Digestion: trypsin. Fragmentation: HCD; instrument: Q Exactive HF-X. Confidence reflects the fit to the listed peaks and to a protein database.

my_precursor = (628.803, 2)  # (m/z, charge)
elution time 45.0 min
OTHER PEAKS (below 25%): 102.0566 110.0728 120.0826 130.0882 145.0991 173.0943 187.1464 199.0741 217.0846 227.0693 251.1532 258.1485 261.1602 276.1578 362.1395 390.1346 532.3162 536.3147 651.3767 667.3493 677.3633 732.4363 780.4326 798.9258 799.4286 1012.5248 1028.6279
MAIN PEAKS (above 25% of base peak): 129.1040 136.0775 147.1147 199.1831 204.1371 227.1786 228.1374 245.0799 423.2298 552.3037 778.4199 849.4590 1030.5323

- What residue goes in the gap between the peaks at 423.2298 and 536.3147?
  Subtraction gives 113.0849, which matches the residue mass of leucine or isoleucine (L/I) (113.0841).

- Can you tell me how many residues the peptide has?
  A total of 10 residues.

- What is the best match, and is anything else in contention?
  EDYANQLFEK
Posterior probability: 0.99

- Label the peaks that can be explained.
  a1 = 102.0566 | F immonium = 120.0826 | y1-H2O = 129.1040 | y1-NH3 = 130.0882 | Y immonium = 136.0775 | y1 = 147.1147 | a2 = 217.0846 | b2-H2O = 227.0693 | b2 = 245.0799 | y2-H2O = 258.1485 | y2 = 276.1578 | b3-H2O = 390.1346 | y3 = 423.2298 | y4 = 536.3147 | y6 = 778.4199 | y7 = 849.4590 | y8 = 1012.5248

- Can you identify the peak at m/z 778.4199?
  m/z: 778.4199 | Ion: y6 | Description: the last 6 residues (NQLFEK), charge 1+

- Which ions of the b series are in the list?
  b2.

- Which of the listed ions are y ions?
  y1, y2, y3, y4, y6, y7 and y8.

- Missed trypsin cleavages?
  No site was missed.